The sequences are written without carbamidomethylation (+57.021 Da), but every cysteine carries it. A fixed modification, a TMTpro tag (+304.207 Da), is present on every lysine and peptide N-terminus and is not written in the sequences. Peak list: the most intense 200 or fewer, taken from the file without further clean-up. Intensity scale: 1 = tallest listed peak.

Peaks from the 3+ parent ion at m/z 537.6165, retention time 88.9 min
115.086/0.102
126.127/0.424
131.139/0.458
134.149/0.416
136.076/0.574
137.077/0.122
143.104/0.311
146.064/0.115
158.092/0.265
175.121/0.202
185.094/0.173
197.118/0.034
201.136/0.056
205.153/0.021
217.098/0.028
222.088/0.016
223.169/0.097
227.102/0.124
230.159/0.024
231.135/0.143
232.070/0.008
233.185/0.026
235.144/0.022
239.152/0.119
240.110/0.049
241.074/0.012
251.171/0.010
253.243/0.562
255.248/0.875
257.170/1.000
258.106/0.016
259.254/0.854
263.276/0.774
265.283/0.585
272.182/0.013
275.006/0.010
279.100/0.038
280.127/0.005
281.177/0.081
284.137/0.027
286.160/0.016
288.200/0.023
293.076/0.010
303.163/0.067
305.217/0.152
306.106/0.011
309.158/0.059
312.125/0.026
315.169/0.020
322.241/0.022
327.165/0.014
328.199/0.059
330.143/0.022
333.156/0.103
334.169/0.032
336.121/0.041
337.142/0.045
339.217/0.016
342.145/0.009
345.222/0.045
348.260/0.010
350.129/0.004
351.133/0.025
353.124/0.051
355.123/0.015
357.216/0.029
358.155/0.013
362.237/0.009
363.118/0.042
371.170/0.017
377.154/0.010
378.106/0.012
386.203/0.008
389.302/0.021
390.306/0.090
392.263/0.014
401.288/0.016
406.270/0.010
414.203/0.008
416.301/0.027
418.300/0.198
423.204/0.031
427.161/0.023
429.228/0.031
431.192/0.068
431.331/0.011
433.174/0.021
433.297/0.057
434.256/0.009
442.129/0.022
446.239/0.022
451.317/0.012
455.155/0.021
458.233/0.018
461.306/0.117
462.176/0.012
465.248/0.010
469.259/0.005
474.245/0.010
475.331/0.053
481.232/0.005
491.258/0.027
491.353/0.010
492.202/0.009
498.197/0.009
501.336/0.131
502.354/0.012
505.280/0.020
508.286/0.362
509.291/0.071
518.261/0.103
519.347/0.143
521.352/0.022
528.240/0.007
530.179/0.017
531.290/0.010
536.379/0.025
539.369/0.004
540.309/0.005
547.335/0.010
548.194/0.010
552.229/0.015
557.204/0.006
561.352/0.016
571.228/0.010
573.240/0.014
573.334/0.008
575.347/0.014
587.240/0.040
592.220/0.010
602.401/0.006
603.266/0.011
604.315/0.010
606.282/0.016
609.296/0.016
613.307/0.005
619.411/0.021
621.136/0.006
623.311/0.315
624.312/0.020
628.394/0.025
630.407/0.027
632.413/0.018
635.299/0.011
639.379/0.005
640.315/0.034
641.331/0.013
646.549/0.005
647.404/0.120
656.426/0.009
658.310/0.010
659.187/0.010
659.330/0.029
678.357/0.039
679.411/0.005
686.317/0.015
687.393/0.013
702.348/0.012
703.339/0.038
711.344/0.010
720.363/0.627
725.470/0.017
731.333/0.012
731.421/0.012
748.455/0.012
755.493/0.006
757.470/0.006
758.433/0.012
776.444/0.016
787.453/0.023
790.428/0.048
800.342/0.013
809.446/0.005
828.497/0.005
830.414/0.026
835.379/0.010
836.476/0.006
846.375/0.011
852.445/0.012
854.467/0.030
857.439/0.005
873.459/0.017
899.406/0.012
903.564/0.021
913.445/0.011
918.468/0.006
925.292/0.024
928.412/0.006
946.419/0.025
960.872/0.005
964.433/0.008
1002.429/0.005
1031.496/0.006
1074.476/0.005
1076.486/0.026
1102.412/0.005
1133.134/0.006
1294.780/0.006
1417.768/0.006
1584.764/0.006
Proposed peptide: LTQEDPDYGLR
How sure: very high
Elemental formula: C64[13C]7H112N16[15N]2O24 | Precursor mass error: +0.3 ppm | Intensity explained: 34% | Bond coverage: 10 of 10 | Observed mass: 1609.828 Da
Matched peaks:
- 720.363: y6
- 136.076: immonium Y
- 131.139: reporter
- 126.127: reporter
- 134.149: reporter
- 508.286: y4
- 623.311: y5
- 158.092: y1-NH3
- 175.121: y1
- 418.300: b1
- 519.347: b2
- 501.336: b2-H2O
- 647.404: b3
- 390.306: a1
- 509.291: y4 isotope
- 328.199: y3-NH3
- 345.222: y3
- 703.339: y6-NH3
- 491.258: y4-NH3
- 946.419: y8-H2O
- 288.200: y2
- 619.411: a3
- 624.312: y5 isotope
- 873.459: b5-H2O
- 606.282: y5-NH3
- 776.444: b4
- 758.433: b4-H2O
- 702.348: y6-H2O
- 835.379: y7
- 491.353: a2
- 964.433: y8
- 1074.476: y9-H2O

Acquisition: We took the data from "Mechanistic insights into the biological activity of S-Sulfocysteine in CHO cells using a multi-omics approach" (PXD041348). This sample is of Cricetulus griseus origin. Conditions of this sample: run type: fraction series; strain: CHO-K1 GS; material: cells; extract: tryptic peptides, high pH reversed-phase fraction; fraction: fraction 1. The peptides come from proteins digested with trypsin. Instrument of acquisition: timsTOF Pro.